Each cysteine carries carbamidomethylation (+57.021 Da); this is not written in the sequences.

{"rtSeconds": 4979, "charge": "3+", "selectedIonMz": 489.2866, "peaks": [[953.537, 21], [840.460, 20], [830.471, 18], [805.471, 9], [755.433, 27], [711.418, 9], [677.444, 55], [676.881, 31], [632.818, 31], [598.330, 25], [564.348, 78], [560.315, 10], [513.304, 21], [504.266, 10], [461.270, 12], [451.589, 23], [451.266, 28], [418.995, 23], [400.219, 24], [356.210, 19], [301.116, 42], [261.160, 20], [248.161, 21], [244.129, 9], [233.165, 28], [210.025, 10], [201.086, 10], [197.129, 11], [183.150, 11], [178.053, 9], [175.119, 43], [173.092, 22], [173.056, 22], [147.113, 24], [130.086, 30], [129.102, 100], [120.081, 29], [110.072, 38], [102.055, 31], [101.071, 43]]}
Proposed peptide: LGDKVIELHNVTK 99%
Calculated mass: 1464.8300 Da | Precursor mass error: +5.4 ppm | Explained intensity: 46% | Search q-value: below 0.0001 | Protein: Energy-dependent translational throttle protein EttA (ettA, Q9HVJ1) | Precursor neutral mass: 1464.838 Da
Assignments:
102.06  imm E
110.07  imm H
129.10  y1-H2O
130.09  y1-NH3
147.11  y1
248.16  y2
356.21  y6²⁺
400.22  int GDKV
451.59  y12³⁺
461.27  y4
513.30  b5
560.32  b10²⁺
598.33  y5
676.88  y12²⁺
711.42  y6
755.43  b7
840.46  y7
953.54  y8

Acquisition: Derived from Pseudomonas aeruginosa PAO1. Sample details: strain: PAO1; material: cell lysate; medium: iron-starvation medium. Digestion was done with trypsin. Note that the instrument was Q Exactive.